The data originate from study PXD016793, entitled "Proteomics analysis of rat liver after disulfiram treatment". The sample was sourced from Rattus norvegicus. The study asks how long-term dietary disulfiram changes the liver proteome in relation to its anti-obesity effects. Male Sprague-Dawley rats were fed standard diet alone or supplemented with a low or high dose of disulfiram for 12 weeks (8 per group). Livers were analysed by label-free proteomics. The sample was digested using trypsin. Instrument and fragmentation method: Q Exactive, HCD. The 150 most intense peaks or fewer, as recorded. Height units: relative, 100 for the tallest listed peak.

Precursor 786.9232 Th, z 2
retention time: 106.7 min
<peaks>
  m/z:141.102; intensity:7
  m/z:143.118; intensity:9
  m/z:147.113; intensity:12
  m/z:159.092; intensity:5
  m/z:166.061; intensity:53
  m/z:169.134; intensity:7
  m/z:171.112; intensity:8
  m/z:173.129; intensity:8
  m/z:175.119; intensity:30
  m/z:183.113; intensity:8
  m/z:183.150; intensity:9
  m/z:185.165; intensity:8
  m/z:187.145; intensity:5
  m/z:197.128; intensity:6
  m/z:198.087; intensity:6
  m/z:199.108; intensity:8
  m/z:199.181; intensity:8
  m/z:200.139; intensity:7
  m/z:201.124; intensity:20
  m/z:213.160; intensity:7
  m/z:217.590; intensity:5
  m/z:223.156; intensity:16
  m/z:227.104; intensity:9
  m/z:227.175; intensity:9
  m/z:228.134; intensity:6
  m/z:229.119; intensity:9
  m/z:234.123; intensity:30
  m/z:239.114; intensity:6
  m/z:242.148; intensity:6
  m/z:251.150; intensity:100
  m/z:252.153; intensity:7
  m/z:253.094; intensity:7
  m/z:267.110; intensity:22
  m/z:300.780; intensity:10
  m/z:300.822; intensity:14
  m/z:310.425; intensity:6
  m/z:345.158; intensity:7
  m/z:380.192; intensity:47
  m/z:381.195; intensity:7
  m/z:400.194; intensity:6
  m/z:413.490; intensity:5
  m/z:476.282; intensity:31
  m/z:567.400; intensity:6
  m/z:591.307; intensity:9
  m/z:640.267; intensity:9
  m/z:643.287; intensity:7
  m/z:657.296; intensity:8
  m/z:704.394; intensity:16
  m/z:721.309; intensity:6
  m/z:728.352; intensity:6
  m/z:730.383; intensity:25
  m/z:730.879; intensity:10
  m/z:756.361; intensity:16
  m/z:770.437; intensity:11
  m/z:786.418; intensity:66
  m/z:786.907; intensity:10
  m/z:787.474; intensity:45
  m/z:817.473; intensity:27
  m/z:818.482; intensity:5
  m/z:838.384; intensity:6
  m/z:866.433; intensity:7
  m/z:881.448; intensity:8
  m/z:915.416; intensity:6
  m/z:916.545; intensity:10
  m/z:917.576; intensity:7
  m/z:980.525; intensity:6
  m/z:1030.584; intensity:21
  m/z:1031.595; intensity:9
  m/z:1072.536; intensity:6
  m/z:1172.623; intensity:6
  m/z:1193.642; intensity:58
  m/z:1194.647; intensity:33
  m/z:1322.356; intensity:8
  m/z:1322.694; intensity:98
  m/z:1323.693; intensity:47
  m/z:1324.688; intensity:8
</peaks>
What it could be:
1) IHEYNVLLDTLSR (secure, 99%)
Elemental formula: C70H113N19O22; Matched intensity: 62%; Bond coverage: 10 of 12; Protein's organism: Rattus norvegicus; Order not fixed by the main ion series: T10-S12
What each peak is: 175.12 = y1, 476.28 = y4, 591.31 = y5, 704.39 = y6, 817.47 = y7, 916.55 = y8, 1030.58 = y9, 1193.64 = y10, 1322.69 = y11, 730.38 = y12++, 251.15 = b2, 380.19 = b3, 657.30 = b5, 756.36 = b6, 640.27 = b5-NH3, 223.16 = a2, 173.13 = internal LS-CO, 183.11 = internal LS-H2O, 185.17 = internal VL-CO, 199.18 = internal LL-CO, 201.12 = internal LS, 213.16 = internal VL, 227.18 = internal LL, 229.12 = internal LD, 239.11 = internal HE-CO, 267.11 = internal HE, 252.15 = b2 isotope, 381.20 = b3 isotope, 730.88 = y12++ isotope, 818.48 = y7 isotope, 1031.60 = y9 isotope, 1194.65 = y10 isotope, 1323.69 = y11 isotope, 1324.69 = y11 2nd isotope